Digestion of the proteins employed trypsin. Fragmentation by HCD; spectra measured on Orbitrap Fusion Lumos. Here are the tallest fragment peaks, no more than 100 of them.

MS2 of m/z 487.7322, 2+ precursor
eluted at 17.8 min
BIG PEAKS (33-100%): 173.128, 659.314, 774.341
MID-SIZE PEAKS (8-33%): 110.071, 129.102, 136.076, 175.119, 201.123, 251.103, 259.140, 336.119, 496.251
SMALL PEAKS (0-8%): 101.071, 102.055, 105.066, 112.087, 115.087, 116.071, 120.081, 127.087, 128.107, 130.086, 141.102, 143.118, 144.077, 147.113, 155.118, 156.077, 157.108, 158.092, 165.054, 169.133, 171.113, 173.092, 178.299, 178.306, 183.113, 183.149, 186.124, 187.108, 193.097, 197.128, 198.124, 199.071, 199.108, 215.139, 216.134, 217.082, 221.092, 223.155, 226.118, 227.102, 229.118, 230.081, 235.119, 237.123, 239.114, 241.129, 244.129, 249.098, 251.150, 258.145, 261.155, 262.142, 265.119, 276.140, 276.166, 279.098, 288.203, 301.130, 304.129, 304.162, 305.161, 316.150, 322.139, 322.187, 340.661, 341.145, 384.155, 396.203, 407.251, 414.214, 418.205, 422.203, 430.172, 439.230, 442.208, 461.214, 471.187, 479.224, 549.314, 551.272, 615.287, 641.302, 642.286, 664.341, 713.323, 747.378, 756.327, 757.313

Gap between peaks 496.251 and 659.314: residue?
Spacing 163.063 -> tyrosine (Y), residue mass 163.063.

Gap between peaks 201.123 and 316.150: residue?
The step is 115.027; aspartate (D) has residue mass 115.027 and matches it.

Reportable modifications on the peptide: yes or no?
None.

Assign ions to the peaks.
112.087 [Imm-R-NH3], 136.076 [Imm-Y], 157.108 [y1-H2O], 158.092 [y1-NH3], 173.128 [a2], 175.119 [y1], 183.113 [b2-H2O], 193.097 [YG-CO internal], 201.123 [b2], 221.092 [YG internal], 229.118 [ID internal], 237.123 [YT-CO internal], 251.103 [DY-CO internal], 259.140 [y2-NH3], 265.119 [YT internal], 276.166 [y2], 279.098 [DY internal], 304.129 [GYT-H2O internal], 316.150 [b3], 322.139 [GYT internal], 336.119 [DYG internal], 384.155 [YGY internal], 422.203 [y3-NH3], 439.230 [y3], 479.224 [precursor-NH3++], 496.251 [y4], 641.302 [y5-H2O], 642.286 [y5-NH3], 659.314 [y5], 756.327 [y6-H2O], 757.313 [y6-NH3], 774.341 [y6]

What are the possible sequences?
SIDYGYTR (0.99)